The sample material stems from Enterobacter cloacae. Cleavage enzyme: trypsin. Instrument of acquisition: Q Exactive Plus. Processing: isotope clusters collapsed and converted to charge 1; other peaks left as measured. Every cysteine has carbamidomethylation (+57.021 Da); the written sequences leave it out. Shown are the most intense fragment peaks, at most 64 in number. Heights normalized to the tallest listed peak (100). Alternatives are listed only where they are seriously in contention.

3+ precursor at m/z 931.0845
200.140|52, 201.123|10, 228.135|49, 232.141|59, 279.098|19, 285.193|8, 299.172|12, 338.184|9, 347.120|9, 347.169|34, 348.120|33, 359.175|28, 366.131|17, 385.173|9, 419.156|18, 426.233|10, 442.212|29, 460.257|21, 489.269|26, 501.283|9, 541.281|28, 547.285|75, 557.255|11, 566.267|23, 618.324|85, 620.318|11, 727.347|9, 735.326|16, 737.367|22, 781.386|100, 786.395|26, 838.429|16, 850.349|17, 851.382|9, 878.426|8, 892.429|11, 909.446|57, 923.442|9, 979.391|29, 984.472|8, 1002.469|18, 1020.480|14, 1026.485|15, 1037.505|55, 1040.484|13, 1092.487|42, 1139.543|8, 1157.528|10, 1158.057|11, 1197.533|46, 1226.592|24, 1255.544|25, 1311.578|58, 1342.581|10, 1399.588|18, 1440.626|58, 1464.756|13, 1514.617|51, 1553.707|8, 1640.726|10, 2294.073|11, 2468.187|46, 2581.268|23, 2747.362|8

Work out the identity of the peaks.
232.14: y2, 347.17: y3, 460.26: y4, 547.29: y5, 618.32: y6, 781.39: y7, 909.45: y8, 1037.51: y9, 1197.53: y10, 1311.58: y11, 1440.63: y12, 1553.71: y13, 1640.73: y14, 228.14: b2, 359.18: b3, 1020.48: y9-NH3, 442.21: b4-H2O, 541.28: b5-H2O, 727.35: b7-H2O, 200.14: a2, 201.12: internal-TV

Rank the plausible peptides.
NLMTVGEMSSTSLENCQQYASLDGR [near certain, 99%]

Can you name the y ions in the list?
y2, y3, y4, y5, y6, y7, y8, y9, y10, y11, y12, y13 and y14.

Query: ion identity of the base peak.
Ion: y7. m/z: 781.386. Corresponds to the last 7 residues (YASLDGR), charge 1+.

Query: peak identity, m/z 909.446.
m/z 909.446 is assigned as y8, that is, the last 8 residues (QYASLDGR), charge 1+.